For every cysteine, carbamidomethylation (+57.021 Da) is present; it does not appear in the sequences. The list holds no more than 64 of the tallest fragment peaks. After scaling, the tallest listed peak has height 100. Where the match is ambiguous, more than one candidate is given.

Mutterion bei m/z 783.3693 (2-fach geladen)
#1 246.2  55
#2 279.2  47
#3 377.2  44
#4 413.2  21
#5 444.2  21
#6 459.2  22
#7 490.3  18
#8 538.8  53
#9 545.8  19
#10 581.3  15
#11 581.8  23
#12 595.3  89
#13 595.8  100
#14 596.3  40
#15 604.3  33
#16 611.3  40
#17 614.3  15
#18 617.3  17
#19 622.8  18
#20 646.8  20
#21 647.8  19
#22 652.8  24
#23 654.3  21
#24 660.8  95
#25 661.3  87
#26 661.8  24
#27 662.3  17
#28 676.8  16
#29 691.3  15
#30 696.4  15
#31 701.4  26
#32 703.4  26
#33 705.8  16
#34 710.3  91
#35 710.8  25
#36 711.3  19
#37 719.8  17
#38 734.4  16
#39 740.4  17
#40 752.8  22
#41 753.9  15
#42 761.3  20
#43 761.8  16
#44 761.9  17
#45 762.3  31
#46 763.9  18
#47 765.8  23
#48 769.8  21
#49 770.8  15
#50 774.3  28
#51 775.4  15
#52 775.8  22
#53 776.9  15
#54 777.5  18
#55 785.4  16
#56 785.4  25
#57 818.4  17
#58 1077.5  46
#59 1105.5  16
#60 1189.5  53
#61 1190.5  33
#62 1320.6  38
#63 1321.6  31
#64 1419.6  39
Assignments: y3+ +MVQ 377.2 | y4+ +I 490.3 | y11++ 646.8 | b8+ 818.4 | b10++ +EE 538.8 | b11+ +I 1189.5 | b11++ 595.3 | b12+ +M 1320.6 | b12++ 660.8 | b13+ +V 1419.6 | b13++ 710.3 | y2+ or a3+ 246.2 | parent-H2O++ 774.3 | b11+ isotope 1190.5 | b12+ isotope 1321.6
Best candidate: VSSEGTEKEEIMVQ, probability 0.99
Intensity explained: 37%; Backbone bonds with an ion: 6 of 13; Source protein: Ankyrin-2 (ANK2, Q01484); Residues: 3908-3921; Cleavage: one end was not made by the enzyme

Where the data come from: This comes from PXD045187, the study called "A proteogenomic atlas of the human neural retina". The analysed material came from Homo sapiens. Recorded for this sample: material: neural retina; clinical group: healthy (no visual impairment). Cleaved with chymotrypsin. Instrument = timsTOF Pro 2. Fragment m/z values are accurate only to about 0.5.